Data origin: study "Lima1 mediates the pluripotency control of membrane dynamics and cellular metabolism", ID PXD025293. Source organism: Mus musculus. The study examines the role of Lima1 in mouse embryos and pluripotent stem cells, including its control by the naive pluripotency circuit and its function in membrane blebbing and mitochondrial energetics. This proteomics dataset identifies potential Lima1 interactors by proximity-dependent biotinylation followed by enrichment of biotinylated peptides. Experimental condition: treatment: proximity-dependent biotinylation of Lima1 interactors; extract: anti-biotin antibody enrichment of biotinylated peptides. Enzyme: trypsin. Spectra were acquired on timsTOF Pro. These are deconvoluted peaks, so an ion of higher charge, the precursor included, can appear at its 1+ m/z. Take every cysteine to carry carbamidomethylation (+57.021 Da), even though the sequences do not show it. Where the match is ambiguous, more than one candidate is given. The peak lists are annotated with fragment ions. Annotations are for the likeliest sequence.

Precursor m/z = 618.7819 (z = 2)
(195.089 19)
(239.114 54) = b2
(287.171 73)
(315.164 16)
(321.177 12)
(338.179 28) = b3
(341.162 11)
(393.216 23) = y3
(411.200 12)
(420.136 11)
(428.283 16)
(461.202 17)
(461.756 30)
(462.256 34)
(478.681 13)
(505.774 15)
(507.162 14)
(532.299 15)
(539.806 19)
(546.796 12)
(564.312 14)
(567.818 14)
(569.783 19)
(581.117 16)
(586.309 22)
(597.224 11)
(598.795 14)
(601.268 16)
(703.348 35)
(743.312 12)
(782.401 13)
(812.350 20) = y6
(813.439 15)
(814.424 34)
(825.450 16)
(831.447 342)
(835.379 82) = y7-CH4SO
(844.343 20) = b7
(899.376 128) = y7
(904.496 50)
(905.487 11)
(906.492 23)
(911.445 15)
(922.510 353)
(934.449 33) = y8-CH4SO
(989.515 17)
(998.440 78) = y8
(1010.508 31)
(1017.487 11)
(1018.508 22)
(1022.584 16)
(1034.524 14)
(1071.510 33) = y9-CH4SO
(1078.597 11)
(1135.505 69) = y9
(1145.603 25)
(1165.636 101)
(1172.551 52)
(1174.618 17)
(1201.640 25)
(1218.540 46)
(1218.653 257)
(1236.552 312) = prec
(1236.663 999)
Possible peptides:
1. THVSCCVM[+15.9949]VK: probable, 90%
Modified residues: oxidation on M8 | Chemical formula: C49H85N15O16S3 | Calculated mass: 1235.5461 Da | Error: +2.6 ppm | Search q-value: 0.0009 | Measured neutral mass: 1235.549 Da | Order taken from the database: C5-V7, M8-K10